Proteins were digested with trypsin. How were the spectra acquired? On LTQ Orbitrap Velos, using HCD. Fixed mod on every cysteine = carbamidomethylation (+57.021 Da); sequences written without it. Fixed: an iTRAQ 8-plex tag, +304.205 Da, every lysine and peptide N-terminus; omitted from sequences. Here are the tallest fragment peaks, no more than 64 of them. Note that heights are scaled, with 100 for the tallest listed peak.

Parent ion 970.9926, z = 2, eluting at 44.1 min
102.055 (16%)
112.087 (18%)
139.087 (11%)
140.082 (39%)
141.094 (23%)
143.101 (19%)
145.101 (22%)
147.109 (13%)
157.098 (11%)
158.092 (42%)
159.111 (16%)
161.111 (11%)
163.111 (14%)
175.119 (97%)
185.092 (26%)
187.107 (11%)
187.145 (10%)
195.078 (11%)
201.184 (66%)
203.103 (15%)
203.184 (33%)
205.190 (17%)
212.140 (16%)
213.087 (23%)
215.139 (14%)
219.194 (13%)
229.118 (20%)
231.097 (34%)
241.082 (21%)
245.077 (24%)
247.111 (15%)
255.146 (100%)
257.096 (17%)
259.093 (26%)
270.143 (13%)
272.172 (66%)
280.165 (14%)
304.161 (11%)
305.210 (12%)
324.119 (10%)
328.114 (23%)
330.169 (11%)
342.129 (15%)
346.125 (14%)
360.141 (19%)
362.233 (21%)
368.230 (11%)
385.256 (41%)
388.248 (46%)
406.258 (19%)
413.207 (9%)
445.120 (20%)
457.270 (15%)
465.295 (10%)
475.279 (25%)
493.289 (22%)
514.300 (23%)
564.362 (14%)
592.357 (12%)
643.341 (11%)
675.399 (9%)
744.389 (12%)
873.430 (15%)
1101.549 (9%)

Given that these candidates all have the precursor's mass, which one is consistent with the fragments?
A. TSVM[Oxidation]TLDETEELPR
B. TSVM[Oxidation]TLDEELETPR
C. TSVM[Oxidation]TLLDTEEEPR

Candidate A. Matching the b and y ions to the spectrum gives 11 for A, 8 for B and 6 for C.

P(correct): 99%
Fragment annotation:
175.119 y1
272.172 y2
385.256 y3
514.300 y4
643.341 y5
744.389 y6
873.430 y7
1101.549 y9
406.258 b1
493.289 b2
592.357 b3
158.092 y1-NH3
255.146 y2-NH3
368.230 y3-NH3
475.279 b2-H2O
675.399 b4-CH4SO
465.295 a2
564.362 a3
328.114 internal DET-H2O
330.169 internal TLD
342.129 internal ETE-H2O
346.125 internal DET
360.141 internal ETE
102.055 imm E
112.087 imm R-NH3
305.210 tag ion